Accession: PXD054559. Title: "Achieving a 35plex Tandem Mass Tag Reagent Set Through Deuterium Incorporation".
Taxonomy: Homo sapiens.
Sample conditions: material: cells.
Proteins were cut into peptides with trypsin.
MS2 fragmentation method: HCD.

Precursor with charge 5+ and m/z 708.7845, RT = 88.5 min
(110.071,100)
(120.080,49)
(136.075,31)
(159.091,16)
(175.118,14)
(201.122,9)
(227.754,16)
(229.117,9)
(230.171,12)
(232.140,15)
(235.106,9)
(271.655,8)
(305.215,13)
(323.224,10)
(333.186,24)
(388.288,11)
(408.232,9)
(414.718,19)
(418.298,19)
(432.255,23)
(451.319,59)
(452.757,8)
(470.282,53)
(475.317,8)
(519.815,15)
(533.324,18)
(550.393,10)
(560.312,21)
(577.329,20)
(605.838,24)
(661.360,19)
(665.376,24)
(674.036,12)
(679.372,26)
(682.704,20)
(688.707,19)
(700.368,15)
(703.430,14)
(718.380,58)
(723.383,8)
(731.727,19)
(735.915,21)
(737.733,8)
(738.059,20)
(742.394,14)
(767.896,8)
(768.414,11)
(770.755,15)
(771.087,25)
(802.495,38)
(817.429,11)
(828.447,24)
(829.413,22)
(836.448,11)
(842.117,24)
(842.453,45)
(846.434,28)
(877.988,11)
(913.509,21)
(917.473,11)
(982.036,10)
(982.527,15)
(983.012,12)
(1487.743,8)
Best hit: [TMTpro]-IDLGVHVDGFIANVAHTFVVDVAQGTQVTGR (confidence 99%)
Modified residues: a TMTpro tag on the N-terminus; Elemental formula: C152[13C]7H252N42[15N]2O47; Calculated mass: 3538.8857 Da; Bond coverage: 27 of 30; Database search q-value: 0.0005; From protein: Proliferation-associated protein 2G4 (PA2G4, Q9UQ80); Position in protein: 108-138
Fragment matches:
(110.071,100) <Imm-H>
(120.080,49) <Imm-F>
(136.075,31) <?>
(159.091,16) <?>
(175.118,14) <y1>
(201.122,9) <VT internal>
(227.754,16) <?>
(229.117,9) <DL internal>
(230.171,12) <?>
(232.140,15) <y2>
(235.106,9) <?>
(271.655,8) <y5-H2O++>
(305.215,13) <tag ion>
(323.224,10) <?>
(333.186,24) <y3>
(388.288,11) <?>
(408.232,9) <?>
(414.718,19) <y8-H2O++>
(418.298,19) <b1>
(432.255,23) <y4>
(451.319,59) <?>
(452.757,8) <?>
(470.282,53) <b6++>
(475.317,8) <?>
(519.815,15) <b7++>
(533.324,18) <b2>
(550.393,10) <?>
(560.312,21) <y5>
(577.329,20) <b8++>
(605.838,24) <b9++>
(661.360,19) <y6>
(665.376,24) <?>
(674.036,12) <?>
(679.372,26) <b10++>
(682.704,20) <?>
(688.707,19) <b17+++>
(700.368,15) <y7-H2O>
(703.430,14) <b4>
(718.380,58) <y7>
(723.383,8) <?>
(731.727,19) <?>
(735.915,21) <b11++>
(737.733,8) <b18+++>
(738.059,20) <?>
(742.394,14) <?>
(767.896,8) <?>
(768.414,11) <?>
(770.755,15) <b19+++>
(771.087,25) <b19+++ isotope>
(802.495,38) <b5>
(817.429,11) <?>
(828.447,24) <b13++>
(829.413,22) <y8-NH3>
(836.448,11) <?>
(842.117,24) <b21+++>
(842.453,45) <b21+++ isotope>
(846.434,28) <y8>
(877.988,11) <b14++>
(913.509,21) <b15++>
(917.473,11) <y9>
(982.036,10) <b16++>
(982.527,15) <?>
(983.012,12) <?>
(1487.743,8) <?>